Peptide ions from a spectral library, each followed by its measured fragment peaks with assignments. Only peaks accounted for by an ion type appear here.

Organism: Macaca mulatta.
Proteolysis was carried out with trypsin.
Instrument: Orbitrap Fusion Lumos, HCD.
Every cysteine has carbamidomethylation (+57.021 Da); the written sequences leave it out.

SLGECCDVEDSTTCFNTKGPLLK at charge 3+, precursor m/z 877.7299
159.077   4% [int(GE-CO)]
173.129   100% [a2]
187.072   12% [int(GE)]
201.124   29% [b2]
258.146   17% [b3]
260.199   11% [y2]
262.087   4% [int(TC)]
276.066   8% [int(CD)]
290.082   5% [int(EC)]
321.071   8% [int(CC)]
347.104   14% [int(GEC)]
359.194   5% [a4]
375.135   7% [int(CDV)]
387.190   8% [b4]
436.099   20% [int(CCD)]
470.337   8% [y4]
527.359   23% [y5]
535.169   9% [int(CCDV)]
589.326   4% [y10^2]
639.855   4% [y11^2]
640.352   5% [y11^2 isotope]
655.460   8% [y6]
733.896   8% [y13^2]
756.504   11% [y7]
791.408   10% [y14^2]
855.931   20% [y15^2]
870.551   15% [y8]
905.464   9% [y16^2]
905.964   12% [y16^2 isotope]
962.982   11% [y17^2]
963.478   17% [y17^2 isotope]
1017.619   14% [y9]
1042.989   12% [y18^2]
1043.495   21% [y18^2 isotope]
1114.483   4% [y19-NH3^2]
1123.013   13% [y19^2]
1165.422   3% [b10]
1177.648   15% [y10]
1207.539   4% [y21-NH3^2]
1216.043   17% [y21^2]
1278.697   16% [y11]
1379.756   8% [y12]
1466.786   12% [y13]
1581.807   11% [y14]
1710.857   11% [y15]
Match confidence: confident

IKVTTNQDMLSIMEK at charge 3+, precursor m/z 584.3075
147.113   14% [y1]
173.128   25% [int(VT-CO)]
201.123   16% [int(VT)]
242.187   18% [b2]
243.109   6% [int(NQ)]
244.093   6% [int(QD)]
258.145   12% [y2-H2O]
261.090   6% [int(ME)]
276.156   18% [y2]
332.163   6% [int(MLS)]
341.255   8% [b3]
407.197   42% [y3]
442.231   8% [b8-NH3^2]
450.743   10% [b8^2]
520.281   20% [y4]
538.755   6% [y9-H2O^2]
543.345   8% [b5]
607.314   100% [y5]
657.393   6% [b6]
720.398   75% [y6]
785.450   9% [b7]
851.437   44% [y7]
872.482   10% [a8]
883.456   12% [b8-NH3]
900.478   37% [b8]
966.465   49% [y8]
1014.501   10% [b9-NH3]
1031.521   15% [b9]
Match confidence: confident